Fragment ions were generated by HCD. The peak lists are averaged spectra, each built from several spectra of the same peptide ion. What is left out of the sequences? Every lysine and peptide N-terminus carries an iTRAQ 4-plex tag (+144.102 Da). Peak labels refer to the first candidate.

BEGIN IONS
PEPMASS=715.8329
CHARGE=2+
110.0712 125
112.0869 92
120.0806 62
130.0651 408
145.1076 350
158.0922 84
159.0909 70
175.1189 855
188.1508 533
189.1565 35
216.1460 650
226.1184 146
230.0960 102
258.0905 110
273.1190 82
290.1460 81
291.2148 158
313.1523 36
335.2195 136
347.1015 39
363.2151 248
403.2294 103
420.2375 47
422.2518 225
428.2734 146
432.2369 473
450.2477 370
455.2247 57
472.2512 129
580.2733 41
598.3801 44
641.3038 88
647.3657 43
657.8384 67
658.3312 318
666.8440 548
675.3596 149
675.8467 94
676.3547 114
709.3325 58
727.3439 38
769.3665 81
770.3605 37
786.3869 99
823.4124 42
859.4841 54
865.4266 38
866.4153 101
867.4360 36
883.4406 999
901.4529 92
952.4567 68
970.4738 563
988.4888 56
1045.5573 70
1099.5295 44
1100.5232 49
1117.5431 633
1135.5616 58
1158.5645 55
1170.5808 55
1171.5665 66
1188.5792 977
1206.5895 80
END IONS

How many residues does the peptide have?
10 residues long.

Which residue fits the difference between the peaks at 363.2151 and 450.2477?
Gap of 87.0326 observed, consistent with residue mass 87.0320 for serine (S).

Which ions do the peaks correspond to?
y1 +R = 175.12, y2 +D = 290.15, y3 +L = 403.23, b1 +A = 216.15, b2 +F = 363.22, b3 +S = 450.25, b5 +PQ = 675.36, y1-NH3 = 158.09, y2-NH3 = 273.12, y4-H3PO4 = 472.25, y6-H3PO4 = 786.39, y7-H3PO4 = 883.44, y8-H3PO4 = 970.47, y9-H3PO4 = 1117.54, b3-H2O = 432.24, b5-NH3 = 658.33, b9-H3PO4 = 1158.56, a1 = 188.15, a2 = 335.22, a3 = 422.25, a5 = 647.37, precursor-H3PO4^2+ = 666.84, int(PQ) = 226.12, int(SPQ) = 313.15, imm(R-NH3) = 112.09, imm(F) = 120.08, imm(W) = 159.09, cleaved tag = 145.11, a1 M+1 = 189.16, b5 M+1 = 676.35

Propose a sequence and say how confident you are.
AFSPQWS[+79.9663]LDR
Conf.: 99%
Other possibilities: n/a

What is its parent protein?
Adenylate cyclase type 4 (Adcy4, Q91WF3), residues 511 to 520.

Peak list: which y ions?
y1, y2 and y3.

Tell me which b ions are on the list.
b1, b2, b3 and b5.

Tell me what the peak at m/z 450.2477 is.
The ion observed at m/z 450.2477 is b3. It represents the first 3 residues (AFS), charge 1+.